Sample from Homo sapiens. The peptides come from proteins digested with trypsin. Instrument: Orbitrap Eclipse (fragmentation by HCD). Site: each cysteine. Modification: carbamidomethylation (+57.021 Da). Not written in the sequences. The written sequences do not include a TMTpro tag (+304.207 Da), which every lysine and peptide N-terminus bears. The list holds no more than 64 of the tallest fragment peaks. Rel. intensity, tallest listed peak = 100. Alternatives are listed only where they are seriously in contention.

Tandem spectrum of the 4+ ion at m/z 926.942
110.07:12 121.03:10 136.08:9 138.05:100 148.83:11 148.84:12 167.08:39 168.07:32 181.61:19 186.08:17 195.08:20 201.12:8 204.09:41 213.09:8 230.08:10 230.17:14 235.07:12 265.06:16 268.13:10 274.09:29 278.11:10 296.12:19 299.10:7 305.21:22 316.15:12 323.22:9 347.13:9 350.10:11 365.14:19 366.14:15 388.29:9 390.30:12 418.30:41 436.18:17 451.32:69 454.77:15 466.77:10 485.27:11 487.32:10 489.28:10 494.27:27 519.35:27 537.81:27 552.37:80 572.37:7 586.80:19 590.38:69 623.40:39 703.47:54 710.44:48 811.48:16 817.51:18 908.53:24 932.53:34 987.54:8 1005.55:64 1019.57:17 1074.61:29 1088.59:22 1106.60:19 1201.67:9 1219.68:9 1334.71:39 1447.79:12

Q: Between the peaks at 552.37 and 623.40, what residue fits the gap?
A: gap=71.03; residue=alanine (A); residue mass=71.04

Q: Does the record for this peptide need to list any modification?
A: Yes. Reportable: oxidation on M13, oxidation on M19 and phosphorylation on S23.

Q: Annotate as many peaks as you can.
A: 201.12 [SL internal] | 230.08 [ND internal] | 235.07 [SM(ox) internal] | 265.06 [PS(ph) internal] | 305.21 [cleaved tag] | 316.15 [SLD internal] | 350.10 [SM(ox)D internal] | 390.30 [a1] | 418.30 [b1] | 451.32 [y1] | 454.77 [y6++] | 489.28 [y7-H3PO4++] | 519.35 [b2] | 537.81 [y8-H3PO4++] | 552.37 [y2] | 572.37 [b3-H2O] | 586.80 [y8++] | 590.38 [b3] | 623.40 [y3] | 703.47 [b4] | 710.44 [y4] | 811.48 [y5] | 817.51 [b5] | 908.53 [y6] | 932.53 [b6] | 1019.57 [b7] | 1074.61 [y8-H3PO4] | 1088.59 [b8-H2O] | 1106.60 [b8] | 1201.67 [b9-H2O] | 1219.68 [b9] | 1334.71 [b10] | 1447.79 [b11]

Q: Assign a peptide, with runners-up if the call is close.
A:
  LTALNDSSLDLSM(ox)DSDNSM(ox)SVPS(ph)PTSATK - 0.99

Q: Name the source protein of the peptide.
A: Poly(A) polymerase alpha (PAPOLA, P51003), residues 515 to 543.

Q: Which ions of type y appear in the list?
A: y1, y2, y3, y4, y5, y6 and y8.